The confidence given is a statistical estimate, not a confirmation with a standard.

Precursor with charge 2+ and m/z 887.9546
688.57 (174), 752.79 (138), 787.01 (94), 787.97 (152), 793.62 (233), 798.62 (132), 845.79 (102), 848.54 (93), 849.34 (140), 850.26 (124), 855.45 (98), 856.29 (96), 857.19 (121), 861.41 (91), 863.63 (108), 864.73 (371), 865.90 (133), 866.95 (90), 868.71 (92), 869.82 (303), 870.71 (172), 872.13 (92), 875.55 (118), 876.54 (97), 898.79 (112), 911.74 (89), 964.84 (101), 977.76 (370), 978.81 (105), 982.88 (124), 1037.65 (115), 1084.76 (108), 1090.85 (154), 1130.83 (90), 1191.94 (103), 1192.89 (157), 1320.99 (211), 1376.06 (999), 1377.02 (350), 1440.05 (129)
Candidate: AEAQPSTLLADVM[Oxidation]SGLR
Assignment confidence: 0.99
Not ruled out: none close
Formula: C74H127N21O27S | Theoretical neutral mass: 1773.8931 Da | Error: +0.9 ppm | Bond coverage: 7 of 16 | Protein's organism: Selaginella moellendorffii
Peak assignments:
688.57  y_13++
752.79  y_14++
793.62  y_7
798.62  b_8
864.73  y_8
865.90  y_8 13C
911.74  b_9
977.76  y_9
978.81  y_9 13C
982.88  b_10
1090.85  y_10
1191.94  y_11
1376.06  y_13
1377.02  y_13 13C

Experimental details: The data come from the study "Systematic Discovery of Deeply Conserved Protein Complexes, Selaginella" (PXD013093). Species of origin: Selaginella moellendorffii. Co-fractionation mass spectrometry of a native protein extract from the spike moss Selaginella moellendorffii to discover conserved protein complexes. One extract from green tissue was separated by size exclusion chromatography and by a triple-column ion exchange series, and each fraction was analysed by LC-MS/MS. Proteins were digested with trypsin. The instrument was Orbitrap Fusion Lumos. Low-resolution MS/MS; allow 0.5 m/z on fragment masses.